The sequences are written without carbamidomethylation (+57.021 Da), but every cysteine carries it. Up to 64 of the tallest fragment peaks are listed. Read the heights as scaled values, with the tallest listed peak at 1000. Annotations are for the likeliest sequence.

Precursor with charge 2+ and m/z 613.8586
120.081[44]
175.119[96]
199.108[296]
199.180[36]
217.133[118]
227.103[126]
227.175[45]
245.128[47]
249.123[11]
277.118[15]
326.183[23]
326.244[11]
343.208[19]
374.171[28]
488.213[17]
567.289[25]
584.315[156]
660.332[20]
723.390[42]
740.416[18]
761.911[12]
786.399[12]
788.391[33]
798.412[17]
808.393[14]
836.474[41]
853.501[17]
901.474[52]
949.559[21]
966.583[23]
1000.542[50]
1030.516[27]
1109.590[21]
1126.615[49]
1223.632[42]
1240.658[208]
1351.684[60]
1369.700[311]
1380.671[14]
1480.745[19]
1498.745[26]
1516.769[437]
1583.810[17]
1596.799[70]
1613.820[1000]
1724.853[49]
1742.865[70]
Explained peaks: {"175.119": "y1 +R", "660.332": "y5", "788.391": "y6 +Q", "901.474": "y7 +L", "1000.542": "y8 +V", "227.175": "b2 +IL", "326.244": "b3 +V", "199.180": "a2"}
Likeliest peptide: ILVLQNELER
Probability correct: 90%
PTMs: none; Elemental formula: C54H95N15O17; Calculated monoisotopic mass: 1225.7030 Da; Intensity explained: 9%; Precursor neutral mass: 1225.703 Da

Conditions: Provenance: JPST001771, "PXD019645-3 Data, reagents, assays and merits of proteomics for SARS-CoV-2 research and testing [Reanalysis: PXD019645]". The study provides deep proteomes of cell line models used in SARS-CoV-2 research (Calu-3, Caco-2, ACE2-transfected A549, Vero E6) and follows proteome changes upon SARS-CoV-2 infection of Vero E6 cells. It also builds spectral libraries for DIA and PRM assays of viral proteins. Sample details: material: cells. Proteolysis was carried out with trypsin. The instrument in this experiment was Orbitrap Fusion Lumos.